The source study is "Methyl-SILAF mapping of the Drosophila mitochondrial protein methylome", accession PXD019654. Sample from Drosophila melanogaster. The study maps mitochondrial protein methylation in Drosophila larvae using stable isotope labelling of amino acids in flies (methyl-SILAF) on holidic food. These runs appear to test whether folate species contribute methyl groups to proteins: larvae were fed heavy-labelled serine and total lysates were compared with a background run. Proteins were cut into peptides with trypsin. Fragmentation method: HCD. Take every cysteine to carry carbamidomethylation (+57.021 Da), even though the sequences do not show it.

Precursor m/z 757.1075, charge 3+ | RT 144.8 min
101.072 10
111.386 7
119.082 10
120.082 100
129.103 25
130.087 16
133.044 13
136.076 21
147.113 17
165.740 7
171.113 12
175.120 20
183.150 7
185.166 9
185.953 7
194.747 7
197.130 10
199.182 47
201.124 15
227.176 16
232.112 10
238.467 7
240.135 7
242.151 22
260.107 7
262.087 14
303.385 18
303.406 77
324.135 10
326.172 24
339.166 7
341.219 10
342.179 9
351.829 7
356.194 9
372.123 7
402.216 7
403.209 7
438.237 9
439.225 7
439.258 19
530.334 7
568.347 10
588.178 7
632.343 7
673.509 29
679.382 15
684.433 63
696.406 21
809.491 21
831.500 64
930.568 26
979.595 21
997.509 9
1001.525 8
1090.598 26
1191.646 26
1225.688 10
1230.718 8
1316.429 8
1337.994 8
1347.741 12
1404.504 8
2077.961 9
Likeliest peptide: IINGGIAGIIGVTCVFPLDLVK
Assignment confidence: very strong
Other possibilities: none
Modified residues: only the fixed ones; Chemical formula: C105H177N25O28S; Calculated mass: 2268.2916 Da; Bonds covered: 13 of 21; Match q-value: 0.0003
Peaks accounted for:
Imm-F	120.082
y1-H2O	129.103
y1-NH3	130.087
Imm-C(cam)	133.044
y1	147.113
internal GI	171.113
a2	199.182
internal VT	201.124
b2	227.176
internal CV-CO	232.112
internal GIA	242.151
internal CV	260.107
internal TC	262.087
internal PLD	326.172
b3	341.219
internal INGG	342.179
b5-NH3	438.237
internal PLDL	439.258
b6	568.347
b8-NH3	679.382
y6	684.433
b8	696.406
b9	809.491
y7	831.500
y8	930.568
b11	979.595
y9	1090.598
y10	1191.646
y12	1347.741